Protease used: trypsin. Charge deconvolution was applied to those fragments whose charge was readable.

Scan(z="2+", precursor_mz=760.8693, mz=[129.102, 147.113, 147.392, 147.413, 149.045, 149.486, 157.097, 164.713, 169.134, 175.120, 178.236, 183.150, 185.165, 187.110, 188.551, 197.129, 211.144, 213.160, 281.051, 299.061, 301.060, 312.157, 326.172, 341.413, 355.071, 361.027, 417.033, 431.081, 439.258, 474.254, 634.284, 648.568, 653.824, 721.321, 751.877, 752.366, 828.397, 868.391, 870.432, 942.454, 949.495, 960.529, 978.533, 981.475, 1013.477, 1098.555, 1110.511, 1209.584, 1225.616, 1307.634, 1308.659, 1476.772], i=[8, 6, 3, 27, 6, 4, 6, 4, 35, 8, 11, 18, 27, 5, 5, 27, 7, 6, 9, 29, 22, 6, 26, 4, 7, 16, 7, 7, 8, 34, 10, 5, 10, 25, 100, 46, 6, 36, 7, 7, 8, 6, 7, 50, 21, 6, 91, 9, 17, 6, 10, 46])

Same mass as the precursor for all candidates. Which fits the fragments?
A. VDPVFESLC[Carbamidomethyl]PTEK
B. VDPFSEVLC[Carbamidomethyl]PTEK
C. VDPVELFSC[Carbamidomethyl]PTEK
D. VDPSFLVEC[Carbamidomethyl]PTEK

C. The b and y ion matches total 7 for A, 6 for B, 10 for C and 6 for D.

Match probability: 0.99
Ion assignments: 1110.511 (y9); 981.475 (y8); 752.366 (precursor-NH3²⁺); 868.391 (y7); 169.134 (int(PV-CO)); 474.254 (y4); 197.129 (int(PV)); 326.172 (int(PVE)); 721.321 (y6); 634.284 (y5); 653.824 (y11²⁺); 1209.584 (y10); 439.258 (int(PVEL)); 129.102 (y1-H2O); 147.113 (y1); 312.157 (b3); 187.110 (a2)